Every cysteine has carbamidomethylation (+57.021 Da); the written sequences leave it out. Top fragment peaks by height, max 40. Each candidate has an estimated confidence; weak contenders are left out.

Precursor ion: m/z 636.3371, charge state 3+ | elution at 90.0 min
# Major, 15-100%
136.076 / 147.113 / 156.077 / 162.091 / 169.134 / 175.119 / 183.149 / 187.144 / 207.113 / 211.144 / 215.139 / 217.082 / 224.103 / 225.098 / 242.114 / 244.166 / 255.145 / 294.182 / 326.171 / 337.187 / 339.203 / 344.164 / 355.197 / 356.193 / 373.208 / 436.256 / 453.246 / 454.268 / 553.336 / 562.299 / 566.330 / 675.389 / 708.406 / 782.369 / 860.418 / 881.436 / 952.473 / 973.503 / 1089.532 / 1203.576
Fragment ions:
- y1, 147.113
- y7, 860.418
- y8, 973.503
- b4, 373.208
- y6-18^2, 356.193
- b3-18, 242.114
- b4-18, 355.197
Peptide call: GTTLPIDVHLMIENPEK (good, 90%)
Modified residues: none
Elemental formula: C84H139N21O27S
Theoretical neutral mass: 1905.9870 Da
Mass error: +1.3 ppm
Bond coverage: 4 of 16
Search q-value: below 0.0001
Neutral mass: 1905.989 Da
Residues the ladder does not order: G1-L4, P5-H9, M11-E16

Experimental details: The specimen is from Staphylococcus aureus. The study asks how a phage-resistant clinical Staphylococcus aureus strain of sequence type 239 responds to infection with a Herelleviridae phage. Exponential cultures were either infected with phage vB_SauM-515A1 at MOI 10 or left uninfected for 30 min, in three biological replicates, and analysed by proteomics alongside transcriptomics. enzyme=trypsin. Instrument of acquisition: Q Exactive HF.